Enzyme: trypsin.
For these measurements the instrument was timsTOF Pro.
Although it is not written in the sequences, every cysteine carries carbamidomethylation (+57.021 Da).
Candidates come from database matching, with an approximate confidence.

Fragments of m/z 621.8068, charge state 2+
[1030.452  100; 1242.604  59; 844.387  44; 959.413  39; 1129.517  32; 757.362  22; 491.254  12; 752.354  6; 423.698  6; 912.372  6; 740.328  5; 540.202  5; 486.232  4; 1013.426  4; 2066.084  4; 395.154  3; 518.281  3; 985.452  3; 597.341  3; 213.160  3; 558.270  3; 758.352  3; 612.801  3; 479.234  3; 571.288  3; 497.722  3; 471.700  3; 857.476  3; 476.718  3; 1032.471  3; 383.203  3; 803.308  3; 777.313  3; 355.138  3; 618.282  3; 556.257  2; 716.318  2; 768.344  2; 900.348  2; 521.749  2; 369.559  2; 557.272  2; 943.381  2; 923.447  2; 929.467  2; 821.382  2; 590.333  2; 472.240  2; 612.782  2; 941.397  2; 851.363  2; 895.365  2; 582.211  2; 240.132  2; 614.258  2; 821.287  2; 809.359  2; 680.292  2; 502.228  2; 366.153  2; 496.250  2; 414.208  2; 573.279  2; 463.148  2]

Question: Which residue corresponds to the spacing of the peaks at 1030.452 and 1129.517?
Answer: Taking the difference yields 99.065, in agreement with valine (V), residue mass 99.068.

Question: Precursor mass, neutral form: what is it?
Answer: Using (m/z − 1.00728) × 2, the mass is 1241.599 Da.

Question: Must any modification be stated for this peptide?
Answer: No, none.

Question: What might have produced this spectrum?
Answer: LVADSHESTQR
Certainty: 99%
Close rivals: none in contention

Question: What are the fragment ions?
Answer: 213.160 -> b2 | 471.700 -> y8-NH3^2 | 491.254 -> y4 | 556.257 -> y10-H2O^2 | 612.801 -> precursor-H2O^2 | 740.328 -> y6-NH3 | 752.354 -> b7 | 757.362 -> y6 | 821.382 -> b8-H2O | 844.387 -> y7 | 941.397 -> y8-H2O | 959.413 -> y8 | 1013.426 -> y9-NH3 | 1030.452 -> y9 | 1129.517 -> y10 | 1242.604 -> precursor

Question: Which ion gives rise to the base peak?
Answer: It is y9 at m/z 1030.452: the last 9 residues (ADSHESTQR), charge 1+.